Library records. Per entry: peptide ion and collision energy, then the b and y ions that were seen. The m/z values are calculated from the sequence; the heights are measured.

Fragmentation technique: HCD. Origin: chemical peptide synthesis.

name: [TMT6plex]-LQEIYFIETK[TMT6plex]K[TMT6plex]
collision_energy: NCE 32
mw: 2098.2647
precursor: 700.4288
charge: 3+
m/z Relative assignment
343.254 0.770 b1+
367.270 0.070 y2++
376.276 0.640 y1+
417.794 0.980 y3++
471.313 0.290 b2+
482.316 0.380 y4++
538.858 0.270 y5++
600.355 0.580 b3+
612.392 0.370 y6++
693.924 0.690 y7++
713.440 0.550 b4+
733.534 0.110 y2+
750.466 0.660 y8++
814.987 0.500 y9++
834.581 0.280 y3+
862.505 0.280 b10++
876.503 0.500 b5+
879.016 1.000 y10++
963.624 0.620 y4+
1023.571 0.460 b6+
1076.708 0.230 y5+
1136.655 0.220 b7+
1223.776 0.190 y6+
1265.698 0.270 b8+
1386.840 0.160 y7+
$$$$

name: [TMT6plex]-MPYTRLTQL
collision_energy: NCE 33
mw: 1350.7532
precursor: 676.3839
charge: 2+
m/z Relative assignment
260.160 0.040 y2+
361.211 0.840 b1+
439.741 0.140 b5++
496.283 0.030 y8++
546.807 0.060 b7++
621.327 0.090 b3+
722.374 0.040 b4+
731.441 0.030 y6+
878.476 0.070 b5+
894.504 0.030 y7+
991.557 1.000 y8+
$$$$

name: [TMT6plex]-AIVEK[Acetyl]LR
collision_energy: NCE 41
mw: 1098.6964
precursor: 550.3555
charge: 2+
m/z Relative assignment
175.119 1.000 y1+
288.203 0.080 y2+
301.207 0.570 b1+
406.758 0.010 b5++
414.291 0.400 b2+
458.309 0.220 y3+
513.360 0.220 b3+
587.351 0.050 y4+
642.402 0.270 b4+
686.420 0.080 y5+
799.504 0.060 y6+
812.508 0.110 b5+
$$$$

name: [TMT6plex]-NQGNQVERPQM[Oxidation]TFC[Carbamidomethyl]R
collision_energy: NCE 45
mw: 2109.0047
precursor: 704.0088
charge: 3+
m/z Relative assignment
175.119 1.000 y1+
335.150 0.130 y2+
344.213 0.720 b1+
472.272 0.380 b2+
482.218 0.760 y3+
529.293 0.400 b3+
578.307 0.110 b8++
583.266 0.210 y4+
626.833 0.040 b9++
643.336 0.630 b4+
690.863 0.090 b10++
771.395 0.540 b5+
870.463 0.150 b6+
999.506 0.260 b7+
$$$$

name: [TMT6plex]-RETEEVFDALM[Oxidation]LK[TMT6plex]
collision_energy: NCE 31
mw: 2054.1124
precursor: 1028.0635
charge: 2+
m/z Relative assignment
376.276 0.400 y1+
386.271 0.100 b1+
489.360 0.200 y2+
745.404 0.200 b4+
820.516 0.600 y5+
874.447 0.200 b5+
1235.611 1.000 b8+
1419.732 0.100 b10+
$$$$

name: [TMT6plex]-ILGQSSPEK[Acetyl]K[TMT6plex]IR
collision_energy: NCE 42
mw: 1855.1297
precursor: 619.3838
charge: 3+
m/z Relative assignment
175.119 0.650 y1+
288.203 0.090 y2+
323.234 0.020 y3++
343.254 1.000 b1+
408.287 0.270 y4++
456.338 0.480 b2+
472.808 0.010 y5++
513.360 0.380 b3+
521.335 0.200 y6++
564.851 0.090 y7++
608.367 0.070 y8++
641.418 0.370 b4+
645.461 0.050 y3+
672.396 0.040 y9++
700.907 0.150 y10++
728.450 0.220 b5+
757.449 0.240 y11++
784.974 0.030 b10++
815.482 0.120 b6+
944.609 0.030 y5+
1041.662 0.190 y6+
1128.694 0.060 y7+
1211.683 0.020 b9+
1215.726 0.090 y8+
1343.784 0.020 y9+
1400.806 0.070 y10+
1513.890 0.030 y11+
$$$$